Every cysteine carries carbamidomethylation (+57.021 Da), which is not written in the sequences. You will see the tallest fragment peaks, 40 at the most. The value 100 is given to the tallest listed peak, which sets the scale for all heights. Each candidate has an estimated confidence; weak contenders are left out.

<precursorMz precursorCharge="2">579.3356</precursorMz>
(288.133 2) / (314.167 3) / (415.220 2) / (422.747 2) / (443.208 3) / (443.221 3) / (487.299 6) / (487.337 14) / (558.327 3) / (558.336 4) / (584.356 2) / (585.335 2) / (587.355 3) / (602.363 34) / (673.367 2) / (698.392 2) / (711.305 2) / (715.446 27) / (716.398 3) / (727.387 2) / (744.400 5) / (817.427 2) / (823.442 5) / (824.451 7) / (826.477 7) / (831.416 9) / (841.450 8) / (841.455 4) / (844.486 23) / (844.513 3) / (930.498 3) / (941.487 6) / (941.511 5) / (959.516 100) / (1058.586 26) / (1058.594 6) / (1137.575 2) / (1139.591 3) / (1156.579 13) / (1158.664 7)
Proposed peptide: VVDEIN[+0.9840]ALRK
Estimated confidence: very high
Modifications: deamidation on N6
Formula: C50H88N14O17
Precursor error: +9.9 ppm
Explained intensity: 67%
Cleavages seen: 6 of 9
Neutral mass: 1156.657 Da
Residues the ladder does not order: A7-K10
Fragment ions:
959.516 y8
602.363 y5
715.446 y6
1058.586 y9
844.486 y7
487.337 y4
826.477 y7-H2O
941.511 y8-H2O
443.208 b4
314.167 b3
415.220 a4
585.335 y5-NH3
422.747 y7^2+

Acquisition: The sample under study is from Chryseobacterium nematophagum. Cleaved with trypsin. Instrument: timsTOF HT.